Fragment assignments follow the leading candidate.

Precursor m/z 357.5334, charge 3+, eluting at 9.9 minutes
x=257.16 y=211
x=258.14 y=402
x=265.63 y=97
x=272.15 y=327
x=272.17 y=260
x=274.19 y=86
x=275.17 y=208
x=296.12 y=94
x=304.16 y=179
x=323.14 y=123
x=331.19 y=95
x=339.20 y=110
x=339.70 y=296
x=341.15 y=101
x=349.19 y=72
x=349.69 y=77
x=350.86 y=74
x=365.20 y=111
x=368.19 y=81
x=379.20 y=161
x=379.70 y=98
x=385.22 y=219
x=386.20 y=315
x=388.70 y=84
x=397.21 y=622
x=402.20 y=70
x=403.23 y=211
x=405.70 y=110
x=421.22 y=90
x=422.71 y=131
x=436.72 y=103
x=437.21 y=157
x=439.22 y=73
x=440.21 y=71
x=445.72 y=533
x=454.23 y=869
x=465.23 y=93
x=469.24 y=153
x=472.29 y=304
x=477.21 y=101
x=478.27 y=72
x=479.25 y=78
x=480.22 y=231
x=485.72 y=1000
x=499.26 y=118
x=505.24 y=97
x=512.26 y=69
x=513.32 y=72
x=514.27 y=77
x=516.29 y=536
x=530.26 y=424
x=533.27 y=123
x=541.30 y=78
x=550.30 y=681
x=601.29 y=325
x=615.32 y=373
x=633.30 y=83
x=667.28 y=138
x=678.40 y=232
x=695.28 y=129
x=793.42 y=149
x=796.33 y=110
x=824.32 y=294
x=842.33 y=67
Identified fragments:
304.16 → y2
530.26 → y4
265.63 → y4²⁺
601.29 → y5
365.20 → y6²⁺
422.71 → y7²⁺
479.25 → y8²⁺
Match: LIDKAPEER (very likely, 90%)
Modifications: none | Chemical formula: C46H79N13O16 | Precursor mass error: +1.5 ppm | Measured neutral mass: 1069.578 Da | Cleavage: one end was not made by the enzyme | Residues the ladder does not order: P6-E7, E8-R9

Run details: organism=Myxococcus xanthus. Conditions of this sample: material: cells; treatment: biotin 100 µM and cephalexin 35 µg/ml; time: 4 h; medium: 1% CTT liquid medium; extract: streptavidin enrichment of biotinylated proteins, on-bead tryptic digest. Digestion enzyme: trypsin. Acquisition: HCD on Orbitrap Exploris 480.